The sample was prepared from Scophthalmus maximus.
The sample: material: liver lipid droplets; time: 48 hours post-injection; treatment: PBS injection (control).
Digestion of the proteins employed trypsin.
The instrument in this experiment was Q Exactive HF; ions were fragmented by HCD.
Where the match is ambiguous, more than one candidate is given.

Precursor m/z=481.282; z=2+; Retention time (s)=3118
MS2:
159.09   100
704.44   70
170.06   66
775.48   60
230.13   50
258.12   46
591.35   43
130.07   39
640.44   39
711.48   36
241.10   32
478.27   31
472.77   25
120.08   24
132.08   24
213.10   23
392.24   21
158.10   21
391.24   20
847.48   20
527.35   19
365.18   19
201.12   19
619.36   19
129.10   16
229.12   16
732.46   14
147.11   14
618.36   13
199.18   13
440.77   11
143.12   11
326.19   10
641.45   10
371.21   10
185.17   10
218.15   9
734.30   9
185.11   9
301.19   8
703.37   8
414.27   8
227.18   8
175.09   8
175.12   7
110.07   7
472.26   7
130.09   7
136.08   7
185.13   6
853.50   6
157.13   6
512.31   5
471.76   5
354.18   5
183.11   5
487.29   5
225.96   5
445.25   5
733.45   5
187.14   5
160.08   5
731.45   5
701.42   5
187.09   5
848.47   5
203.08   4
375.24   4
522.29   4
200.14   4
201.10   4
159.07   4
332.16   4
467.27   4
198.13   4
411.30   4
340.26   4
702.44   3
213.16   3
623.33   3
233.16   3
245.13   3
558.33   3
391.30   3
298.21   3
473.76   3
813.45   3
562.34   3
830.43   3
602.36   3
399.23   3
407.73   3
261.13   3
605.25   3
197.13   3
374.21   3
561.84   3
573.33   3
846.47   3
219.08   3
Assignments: 147.11 y1 +K, 218.15 y2 +A, 365.18 y3 +M[+15.9949], 478.27 y4 +L, 591.35 y5 +L, 704.44 y6 +L, 775.48 y7 +A, 258.12 b2 +WA, 371.21 b3 +L, 129.10 y1-H2O, 130.09 y1-NH3, 200.14 y2-H2O, 201.12 y2-NH3, 301.19 y3-CH4SO, 414.27 y4-CH4SO, 527.35 y5-CH4SO, 640.44 y6-CH4SO, 711.48 y7-CH4SO, 230.13 a2, 472.77 precursor-NH3^2+, 298.21 internal-ALL, 332.16 internal-LM[+15.9949]A, 340.26 internal-LLL, 374.21 internal-LLM[+15.9949], 411.30 internal-ALLL, 445.25 internal-LLM[+15.9949]A, 487.29 internal-LLLM[+15.9949], 159.09 W immonium
Top hit: WALLLM[+15.9949]AK (confident)
PTMs: oxidation on M6
Intensity explained: 50%
Bonds covered: 7 of 7
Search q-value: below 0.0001